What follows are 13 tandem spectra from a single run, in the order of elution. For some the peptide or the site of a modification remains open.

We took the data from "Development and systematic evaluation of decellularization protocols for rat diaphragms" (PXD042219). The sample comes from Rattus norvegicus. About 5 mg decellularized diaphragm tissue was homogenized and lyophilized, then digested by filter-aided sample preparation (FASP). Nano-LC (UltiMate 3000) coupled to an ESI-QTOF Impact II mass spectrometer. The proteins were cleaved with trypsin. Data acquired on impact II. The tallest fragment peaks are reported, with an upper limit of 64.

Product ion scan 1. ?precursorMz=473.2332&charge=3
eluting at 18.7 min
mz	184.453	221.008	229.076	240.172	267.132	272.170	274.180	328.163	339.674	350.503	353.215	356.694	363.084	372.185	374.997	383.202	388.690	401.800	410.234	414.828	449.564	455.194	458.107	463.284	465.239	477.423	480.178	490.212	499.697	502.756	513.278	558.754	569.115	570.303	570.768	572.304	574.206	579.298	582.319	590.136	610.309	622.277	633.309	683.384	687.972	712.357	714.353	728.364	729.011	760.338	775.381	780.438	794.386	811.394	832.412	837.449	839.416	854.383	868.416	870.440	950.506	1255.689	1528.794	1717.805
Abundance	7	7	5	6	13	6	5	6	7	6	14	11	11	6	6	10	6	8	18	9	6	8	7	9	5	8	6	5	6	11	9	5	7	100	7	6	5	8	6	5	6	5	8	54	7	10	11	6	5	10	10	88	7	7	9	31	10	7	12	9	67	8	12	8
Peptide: GPP(ox)GPQGPAGEQGPR
Conf.: 35%
Other contenders: none found
Marked peaks:
- y2, 272.170
- y7, 714.353
- b9, 775.381
- y8-17, 794.386
- y8, 811.394
- y9, 868.416

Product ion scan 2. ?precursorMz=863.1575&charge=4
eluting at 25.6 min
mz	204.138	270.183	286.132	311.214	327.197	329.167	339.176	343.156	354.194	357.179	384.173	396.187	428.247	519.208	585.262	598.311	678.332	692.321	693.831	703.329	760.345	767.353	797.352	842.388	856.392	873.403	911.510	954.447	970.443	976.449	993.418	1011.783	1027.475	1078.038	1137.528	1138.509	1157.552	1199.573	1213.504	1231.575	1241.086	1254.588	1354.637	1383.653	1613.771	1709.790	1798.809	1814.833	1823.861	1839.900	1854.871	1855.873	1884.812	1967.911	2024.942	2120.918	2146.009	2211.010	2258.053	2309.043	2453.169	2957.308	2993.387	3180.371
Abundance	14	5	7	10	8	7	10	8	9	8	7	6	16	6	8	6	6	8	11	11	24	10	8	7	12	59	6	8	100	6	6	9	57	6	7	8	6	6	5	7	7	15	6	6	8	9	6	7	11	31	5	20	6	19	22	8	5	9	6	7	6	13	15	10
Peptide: GLVGEP(ox)GPAGSKGETGNKGEP(ox)GSAGAQGPP(ox)GPSGEEGK
Conf.: 20%
Other contenders: GLVGEP(ox)GP(ox)AGSKGETGNKGEPGSAGAQGPP(ox)GPSGEEGK (15%)
Positional isomers that this scan does not fully resolve.
Marked peaks for the first candidate:
- y2, 204.138
- b3, 270.183
- b4, 327.197
- y7-18^2, 343.156
- int QGPP(ox), 396.187
- y7, 703.329
- y8, 760.345
- y18-18^2, 797.352
- y9, 873.403
- y21-18^2, 954.447
- y10, 970.443
- y11, 1027.475
- y12-18, 1137.528
- y12-17, 1138.509
- b28-18^2, 1231.575
- y15, 1354.637
- y25-18, 2309.043
- y35, 3180.371

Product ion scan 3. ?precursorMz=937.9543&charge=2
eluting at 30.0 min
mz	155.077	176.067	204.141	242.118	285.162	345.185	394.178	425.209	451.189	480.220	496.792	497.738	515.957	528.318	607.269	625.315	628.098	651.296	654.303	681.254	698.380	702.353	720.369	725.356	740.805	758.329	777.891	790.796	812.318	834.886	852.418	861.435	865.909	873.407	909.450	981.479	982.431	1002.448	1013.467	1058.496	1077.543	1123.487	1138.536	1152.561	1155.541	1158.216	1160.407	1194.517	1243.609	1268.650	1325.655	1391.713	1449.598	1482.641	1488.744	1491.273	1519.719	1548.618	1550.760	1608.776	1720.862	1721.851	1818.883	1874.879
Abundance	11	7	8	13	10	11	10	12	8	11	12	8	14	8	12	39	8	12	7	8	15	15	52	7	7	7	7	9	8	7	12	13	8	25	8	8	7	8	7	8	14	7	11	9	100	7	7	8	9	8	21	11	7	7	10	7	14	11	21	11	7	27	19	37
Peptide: GPP(ox)GPQGLPGQP(ox)GTAGEP(ox)GR
Conf.: 35%
Other contenders: none found
Marked peaks:
- y3, 345.185
- b8-18, 702.353
- b8, 720.369
- y18-17^2, 852.418
- y9, 873.407
- y19^2, 909.450
- y11, 1058.496
- y12, 1155.541
- y14, 1325.655
- y16, 1550.760

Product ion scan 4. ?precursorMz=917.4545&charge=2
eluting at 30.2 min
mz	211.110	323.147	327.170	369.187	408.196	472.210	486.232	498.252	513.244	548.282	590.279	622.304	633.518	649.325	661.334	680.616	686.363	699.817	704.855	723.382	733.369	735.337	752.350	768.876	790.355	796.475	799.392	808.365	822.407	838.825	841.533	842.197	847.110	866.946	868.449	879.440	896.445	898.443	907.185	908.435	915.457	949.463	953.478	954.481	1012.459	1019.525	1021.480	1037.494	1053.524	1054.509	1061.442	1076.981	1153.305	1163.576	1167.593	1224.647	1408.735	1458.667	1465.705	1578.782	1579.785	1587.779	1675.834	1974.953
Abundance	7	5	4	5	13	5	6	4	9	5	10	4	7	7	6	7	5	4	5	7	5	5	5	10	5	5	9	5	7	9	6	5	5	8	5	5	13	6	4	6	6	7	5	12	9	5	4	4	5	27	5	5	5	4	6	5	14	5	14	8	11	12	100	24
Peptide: TGPP(ox)GPSGITGPP(ox)GP(ox)P(ox)GAAGK
Conf.: 70%
Other contenders: none found
Marked peaks:
- y16^2, 704.855
- y17^2, 733.369
- y9, 799.392
- y20^2, 866.946
- y10, 896.445
- precursor-18^2, 908.435
- y11, 953.478
- y12-17, 1037.494
- y12, 1054.509
- y13, 1167.593
- y17, 1465.705
- y18, 1578.782
- y18 M+1, 1579.785
- y19, 1675.834

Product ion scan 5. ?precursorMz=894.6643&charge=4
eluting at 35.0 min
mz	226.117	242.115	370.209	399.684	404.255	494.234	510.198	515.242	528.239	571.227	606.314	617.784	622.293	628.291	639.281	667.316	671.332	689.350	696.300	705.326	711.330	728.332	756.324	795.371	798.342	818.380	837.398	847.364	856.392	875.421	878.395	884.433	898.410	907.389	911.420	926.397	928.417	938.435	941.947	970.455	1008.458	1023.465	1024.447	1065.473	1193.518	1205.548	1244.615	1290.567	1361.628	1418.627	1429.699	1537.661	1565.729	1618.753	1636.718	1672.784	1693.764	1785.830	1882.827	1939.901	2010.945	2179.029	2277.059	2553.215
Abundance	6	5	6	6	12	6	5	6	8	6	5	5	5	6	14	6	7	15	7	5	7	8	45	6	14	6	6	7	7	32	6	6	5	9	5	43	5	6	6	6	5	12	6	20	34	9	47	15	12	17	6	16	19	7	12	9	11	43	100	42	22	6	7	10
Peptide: GAP(ox)GDRGEP(ox)GPP(ox)GPAGFAGPP(ox)GADGQP(ox)GAKGEP(ox)GDTGVK
Conf.: 65%
Other contenders: none found
Marked peaks:
- b3, 242.115
- int P(ox)GAK, 370.209
- y4, 404.255
- y20^3, 628.291
- y7-18, 671.332
- y7, 689.350
- a8, 728.332
- b8, 756.324
- y8, 818.380
- y9, 875.421
- a10, 898.410
- b10, 926.397
- y20^2, 941.947
- y21^2, 970.455
- b11, 1023.465
- b24-17^2, 1065.473
- b13, 1193.518
- y13, 1244.615
- b14, 1290.567
- b15, 1361.628
- b16, 1418.627
- y15, 1429.699
- b17, 1565.729
- b18-18, 1618.753
- b18, 1636.718
- y18, 1672.784
- b19, 1693.764
- y19, 1785.830
- y21, 1939.901
- y22, 2010.945
- y28, 2553.215

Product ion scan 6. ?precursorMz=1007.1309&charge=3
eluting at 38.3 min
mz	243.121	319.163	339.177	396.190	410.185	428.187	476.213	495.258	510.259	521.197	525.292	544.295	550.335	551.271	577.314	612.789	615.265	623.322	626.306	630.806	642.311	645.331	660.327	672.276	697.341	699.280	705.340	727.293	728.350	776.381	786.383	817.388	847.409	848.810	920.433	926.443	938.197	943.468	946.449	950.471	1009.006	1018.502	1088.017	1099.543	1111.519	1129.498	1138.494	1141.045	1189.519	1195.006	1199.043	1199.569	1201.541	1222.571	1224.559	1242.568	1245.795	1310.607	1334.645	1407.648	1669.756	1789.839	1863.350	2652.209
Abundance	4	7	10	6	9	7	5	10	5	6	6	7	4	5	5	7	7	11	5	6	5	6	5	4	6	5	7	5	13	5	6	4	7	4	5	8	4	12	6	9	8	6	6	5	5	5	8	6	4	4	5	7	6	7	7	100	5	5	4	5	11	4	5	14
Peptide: GPP(ox)GAVGAP(ox)GPQGFQGP(ox)AGEP(ox)GEP(ox)GQTGPAGSR
Conf.: 35%
Other contenders: none found
Marked peaks:
- b5, 396.190
- b6, 495.258
- y13-18^2, 612.789
- b8, 623.322
- y7, 645.331
- y10-17, 926.443
- y10, 943.468
- b12, 1018.502
- y12-18, 1111.519
- y25^2, 1199.043
- b14, 1222.571
- y13-18, 1224.559
- y13, 1242.568
- b16, 1407.648
- y18, 1669.756

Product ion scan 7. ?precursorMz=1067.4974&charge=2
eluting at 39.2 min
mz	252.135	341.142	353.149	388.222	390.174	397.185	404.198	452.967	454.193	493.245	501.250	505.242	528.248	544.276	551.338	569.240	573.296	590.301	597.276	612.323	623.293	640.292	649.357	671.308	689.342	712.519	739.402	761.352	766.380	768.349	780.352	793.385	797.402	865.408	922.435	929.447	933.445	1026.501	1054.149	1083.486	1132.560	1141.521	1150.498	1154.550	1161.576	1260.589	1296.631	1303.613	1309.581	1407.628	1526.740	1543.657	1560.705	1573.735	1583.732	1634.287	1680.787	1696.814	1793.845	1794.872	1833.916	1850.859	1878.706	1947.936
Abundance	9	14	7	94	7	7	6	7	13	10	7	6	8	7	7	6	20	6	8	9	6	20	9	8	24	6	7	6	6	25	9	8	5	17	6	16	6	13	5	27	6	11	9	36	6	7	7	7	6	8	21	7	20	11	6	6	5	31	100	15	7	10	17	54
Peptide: GEPGPP(ox)GPAGFAGPP(ox)GADGQP(ox)GAK
Conf.: 40%
Other contenders: GEPGP(ox)PGPAGFAGPP(ox)GADGQP(ox)GAK (25%)
Positional isomers that this scan does not fully resolve.
Marked peaks for the first candidate:
- int PGP, 252.135
- b4, 341.142
- y4, 388.222
- int PP(ox)GAD, 454.193
- int PP(ox)GPAG, 493.245
- int PAGFAG, 501.250
- y6, 573.296
- y7-17, 671.308
- y10, 929.447
- y11, 1026.501
- y12, 1083.486
- y13, 1154.550
- y17, 1526.740
- b18-18, 1543.657
- y18, 1583.732
- y19, 1696.814
- y20, 1793.845
- y21, 1850.859
- y22, 1947.936

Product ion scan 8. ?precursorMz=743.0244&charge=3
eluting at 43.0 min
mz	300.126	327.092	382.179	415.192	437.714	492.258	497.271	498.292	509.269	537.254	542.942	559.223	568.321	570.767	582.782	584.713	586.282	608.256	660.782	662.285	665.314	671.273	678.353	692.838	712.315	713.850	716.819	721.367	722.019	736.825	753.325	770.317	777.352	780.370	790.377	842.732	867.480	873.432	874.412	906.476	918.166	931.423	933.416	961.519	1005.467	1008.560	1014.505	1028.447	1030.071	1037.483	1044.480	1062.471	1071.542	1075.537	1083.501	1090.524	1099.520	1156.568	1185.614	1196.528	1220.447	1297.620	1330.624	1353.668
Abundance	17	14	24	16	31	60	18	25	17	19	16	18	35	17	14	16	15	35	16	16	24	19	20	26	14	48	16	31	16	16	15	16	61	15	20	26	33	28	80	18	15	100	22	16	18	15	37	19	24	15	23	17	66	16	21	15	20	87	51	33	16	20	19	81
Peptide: RGLP(ox)GALGEM(ox)GPQGPP(ox)GDP(ox)GFR
Conf.: 35%
Other contenders: none found
Marked peaks:
- y8^2, 437.714
- y4, 492.258
- b6, 568.321
- y14-17^2, 736.825
- y7, 777.352
- b9, 867.480
- y8, 874.412
- y9, 931.423
- b10, 1014.505
- b11, 1071.542
- y12-17, 1196.528
- b14, 1353.668

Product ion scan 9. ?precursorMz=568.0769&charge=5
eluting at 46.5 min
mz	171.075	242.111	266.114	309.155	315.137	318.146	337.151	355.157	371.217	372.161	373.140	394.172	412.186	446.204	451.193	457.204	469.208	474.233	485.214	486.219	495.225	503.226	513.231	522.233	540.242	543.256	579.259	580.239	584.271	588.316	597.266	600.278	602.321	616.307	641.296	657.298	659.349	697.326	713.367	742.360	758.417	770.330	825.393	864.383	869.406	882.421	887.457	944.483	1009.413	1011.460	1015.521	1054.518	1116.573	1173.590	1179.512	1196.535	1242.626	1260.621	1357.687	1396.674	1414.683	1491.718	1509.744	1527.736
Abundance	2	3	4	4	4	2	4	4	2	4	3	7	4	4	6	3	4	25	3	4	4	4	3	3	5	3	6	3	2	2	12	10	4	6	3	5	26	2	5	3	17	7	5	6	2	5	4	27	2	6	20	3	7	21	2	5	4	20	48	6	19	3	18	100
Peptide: GEQGPAGPP(ox)GFQGLP(ox)GPSGTAGEVGKP(ox)GER
Conf.: 65%
Other contenders: none found
Marked peaks:
- int P(ox)G, 171.075
- int P(ox)GF, 318.146
- int EQGP, 412.186
- int P(ox)GFQ, 446.204
- b5-18, 451.193
- y4-17, 457.204
- b5, 469.208
- y4, 474.233
- int P(ox)GFQG, 503.226
- int P(ox)GPSGT, 513.231
- b6-18, 522.233
- b6, 540.242
- int PP(ox)GFQ, 543.256
- b7-18, 579.259
- b7-17, 580.239
- b7, 597.266
- int PP(ox)GFQG, 600.278
- y5, 602.321
- int P(ox)GFQGL, 616.307
- y6, 659.349
- y7, 758.417
- b10, 864.383
- y8, 887.457
- y9, 944.483
- b11, 1011.460
- y10, 1015.521
- y11, 1116.573
- y12, 1173.590
- b13-17, 1179.512
- b13, 1196.535
- y13-18, 1242.626
- y13, 1260.621
- y14, 1357.687
- y15-18, 1396.674
- y15, 1414.683
- y16-18, 1509.744
- y16, 1527.736

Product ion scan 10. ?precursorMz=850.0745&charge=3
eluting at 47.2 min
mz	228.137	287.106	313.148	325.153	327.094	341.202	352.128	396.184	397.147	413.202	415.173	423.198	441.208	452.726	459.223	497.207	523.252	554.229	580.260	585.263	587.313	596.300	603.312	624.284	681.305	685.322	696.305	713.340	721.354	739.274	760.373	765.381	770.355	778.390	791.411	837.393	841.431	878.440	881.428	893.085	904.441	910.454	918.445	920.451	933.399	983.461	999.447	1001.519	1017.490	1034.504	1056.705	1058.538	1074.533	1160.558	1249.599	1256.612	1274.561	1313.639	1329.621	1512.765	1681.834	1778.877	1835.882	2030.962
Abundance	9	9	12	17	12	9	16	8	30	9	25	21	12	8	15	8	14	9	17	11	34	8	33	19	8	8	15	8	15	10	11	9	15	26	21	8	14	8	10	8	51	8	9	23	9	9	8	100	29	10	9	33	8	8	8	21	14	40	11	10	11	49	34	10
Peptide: GNDGAVGAAGPP(ox)GPTGPTGPP(ox)GFP(ox)GAAGAK
Conf.: 35%
Other contenders: none found
Marked peaks:
- int GPTG, 313.148
- b4-17, 327.094
- b5-18, 397.147
- int P(ox)GAAGA, 441.208
- y10^2, 452.726
- b6-17, 497.207
- int PP(ox)GPTG, 523.252
- b7-17, 554.229
- int PP(ox)GFP(ox)G, 585.263
- y7, 587.313
- b8-18, 624.284
- b9-17, 696.305
- b10, 770.355
- y9, 791.411
- y20-17^2, 881.428
- y10, 904.441
- y21^2, 918.445
- y11, 1001.519
- y12, 1058.538
- y14, 1256.612
- b16-18, 1274.561
- y15, 1313.639
- y19, 1681.834
- y20, 1778.877
- y21, 1835.882

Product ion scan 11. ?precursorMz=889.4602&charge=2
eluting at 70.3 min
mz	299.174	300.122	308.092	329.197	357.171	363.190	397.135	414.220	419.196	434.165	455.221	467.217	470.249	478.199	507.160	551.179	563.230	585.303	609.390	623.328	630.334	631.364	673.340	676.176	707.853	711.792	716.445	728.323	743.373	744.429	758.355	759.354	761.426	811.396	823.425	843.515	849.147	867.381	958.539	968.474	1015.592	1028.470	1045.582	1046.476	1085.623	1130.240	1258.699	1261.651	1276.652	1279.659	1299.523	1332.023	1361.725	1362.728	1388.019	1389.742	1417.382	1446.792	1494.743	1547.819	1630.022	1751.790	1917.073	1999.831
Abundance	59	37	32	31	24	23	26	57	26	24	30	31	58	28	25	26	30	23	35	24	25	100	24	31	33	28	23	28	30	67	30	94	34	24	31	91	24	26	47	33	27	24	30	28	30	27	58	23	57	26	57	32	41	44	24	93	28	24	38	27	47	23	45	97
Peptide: RDIVFLVDGSSSLGQAN
Conf.: 75%
Other contenders: none found
Marked peaks:
- int LGQ, 299.174
- b5, 631.364
- a6, 716.445
- b6, 744.429
- b16^2, 823.425
- b7, 843.515
- b8, 958.539
- b12, 1276.652
- b13, 1389.742

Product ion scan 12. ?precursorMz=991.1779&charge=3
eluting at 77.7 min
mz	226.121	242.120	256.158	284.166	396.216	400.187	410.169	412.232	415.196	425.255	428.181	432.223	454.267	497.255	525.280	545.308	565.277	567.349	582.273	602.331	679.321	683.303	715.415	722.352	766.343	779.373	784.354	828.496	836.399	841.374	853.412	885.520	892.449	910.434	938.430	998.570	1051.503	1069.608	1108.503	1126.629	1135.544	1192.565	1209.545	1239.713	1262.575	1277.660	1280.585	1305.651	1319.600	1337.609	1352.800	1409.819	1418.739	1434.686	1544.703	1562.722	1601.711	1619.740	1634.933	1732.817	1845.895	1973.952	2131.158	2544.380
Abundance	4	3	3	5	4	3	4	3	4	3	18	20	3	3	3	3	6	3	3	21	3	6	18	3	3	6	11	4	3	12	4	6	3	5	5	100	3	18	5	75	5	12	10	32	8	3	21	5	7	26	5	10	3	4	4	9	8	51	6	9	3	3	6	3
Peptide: GPSGEPGTTGPP(ox)GTAGPQGLLGAP(ox)GILGLP(ox)GSR
Conf.: 70%
Other contenders: none found
Marked peaks:
- int PQ, 226.121
- a5, 400.187
- b5-18, 410.169
- y4-17, 415.196
- b5, 428.181
- y4, 432.223
- int P(ox)GILG, 454.267
- y5, 545.308
- y6, 602.331
- b8, 683.303
- y7, 715.415
- b9-18, 766.343
- b9, 784.354
- y8, 828.496
- b10, 841.374
- y9, 885.520
- a11, 910.434
- b11, 938.430
- y10, 998.570
- y11, 1069.608
- b13, 1108.503
- y12, 1126.629
- b14, 1209.545
- y13, 1239.713
- b15-18, 1262.575
- b15, 1280.585
- b16-18, 1319.600
- b16, 1337.609
- y14, 1352.800
- y15, 1409.819
- b18-18, 1544.703
- b18, 1562.722
- b19, 1619.740
- y17, 1634.933
- b20, 1732.817
- b21, 1845.895
- y23, 2131.158
- y28, 2544.380

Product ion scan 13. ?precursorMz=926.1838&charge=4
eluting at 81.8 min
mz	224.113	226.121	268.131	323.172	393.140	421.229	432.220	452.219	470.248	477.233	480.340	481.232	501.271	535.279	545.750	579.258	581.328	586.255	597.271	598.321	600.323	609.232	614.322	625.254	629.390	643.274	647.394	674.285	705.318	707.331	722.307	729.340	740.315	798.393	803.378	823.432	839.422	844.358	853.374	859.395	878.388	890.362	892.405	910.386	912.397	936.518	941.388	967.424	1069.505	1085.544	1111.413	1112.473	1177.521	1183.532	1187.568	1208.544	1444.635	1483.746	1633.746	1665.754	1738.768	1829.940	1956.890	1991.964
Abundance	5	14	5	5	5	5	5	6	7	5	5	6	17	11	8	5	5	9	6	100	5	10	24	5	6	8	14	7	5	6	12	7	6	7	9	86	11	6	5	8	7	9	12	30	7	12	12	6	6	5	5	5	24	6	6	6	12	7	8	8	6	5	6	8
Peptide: TGDSGPAGPP(ox)GPP(ox)GPP(ox)GPP(ox)GPPSGGYDFSFLPQPPQEK
Conf.: 30%
Other contenders: none found
Marked peaks:
- int PQ, 226.121
- int GPP(ox), 268.131
- int PQP, 323.172
- int GGYD, 393.140
- int PPQE, 452.219
- y4, 501.271
- b7, 586.255
- y5, 598.321
- b8-18, 625.254
- b8, 643.274
- b9-18, 722.307
- b9, 740.315
- y13^2, 798.393
- y7, 823.432
- b10, 853.374
- b11, 910.386
- y8, 936.518
- b14, 1177.521
- b17, 1444.635
- y33-18^2, 1633.746